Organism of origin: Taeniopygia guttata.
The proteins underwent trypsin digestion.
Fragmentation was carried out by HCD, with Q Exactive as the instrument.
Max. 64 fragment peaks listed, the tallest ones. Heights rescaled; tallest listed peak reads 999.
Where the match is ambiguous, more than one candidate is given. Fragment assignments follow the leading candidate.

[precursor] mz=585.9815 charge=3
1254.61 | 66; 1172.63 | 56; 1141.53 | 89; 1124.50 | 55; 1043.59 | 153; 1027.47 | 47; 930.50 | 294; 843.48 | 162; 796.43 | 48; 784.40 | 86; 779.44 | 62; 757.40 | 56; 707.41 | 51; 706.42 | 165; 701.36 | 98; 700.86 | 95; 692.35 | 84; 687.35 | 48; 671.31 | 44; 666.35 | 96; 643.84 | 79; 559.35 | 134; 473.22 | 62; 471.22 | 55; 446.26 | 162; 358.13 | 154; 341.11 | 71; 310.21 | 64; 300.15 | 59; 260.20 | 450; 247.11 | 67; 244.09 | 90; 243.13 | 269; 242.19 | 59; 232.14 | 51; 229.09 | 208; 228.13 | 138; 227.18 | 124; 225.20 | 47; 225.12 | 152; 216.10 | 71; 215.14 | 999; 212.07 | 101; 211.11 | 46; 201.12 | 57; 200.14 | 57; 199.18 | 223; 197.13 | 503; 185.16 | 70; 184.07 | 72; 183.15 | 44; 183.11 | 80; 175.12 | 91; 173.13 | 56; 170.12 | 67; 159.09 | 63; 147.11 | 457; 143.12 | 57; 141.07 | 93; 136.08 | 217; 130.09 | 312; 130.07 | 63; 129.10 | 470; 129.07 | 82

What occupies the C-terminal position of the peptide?
K = lysine.

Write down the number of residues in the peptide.
It has 15 residues.

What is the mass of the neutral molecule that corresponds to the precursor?
Mass (neutral) 1754.923 Da, computed as (m/z − 1.00728) × 3.

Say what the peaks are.
215.14  a2
129.10  y1-H2O
147.11  y1
260.20  y2
130.09  y1-NH3
930.50  y8
243.13  b2
199.18  int(LI-CO)
229.09  int(NN)
706.42  y6
843.48  y7
446.26  y4
358.13  int(NNE)
1043.59  y9
225.12  b2-H2O
228.13  int(IN)
559.35  y5
227.18  int(LI)
701.36  y12++ isotope
700.86  y12++
244.09  int(NE)
692.35  y12-NH3++
183.11  int(LS-H2O)
643.84  y11++
216.10  int(NE-CO)
242.19  y2-H2O
300.15  int(LGE)
201.12  int(LS)
200.14  int(IN-CO)
757.40  y13++
173.13  int(LS-CO)
1172.63  y10
471.22  int(INNE)

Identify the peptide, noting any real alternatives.
ELINNELSHFLGEIK (0.99)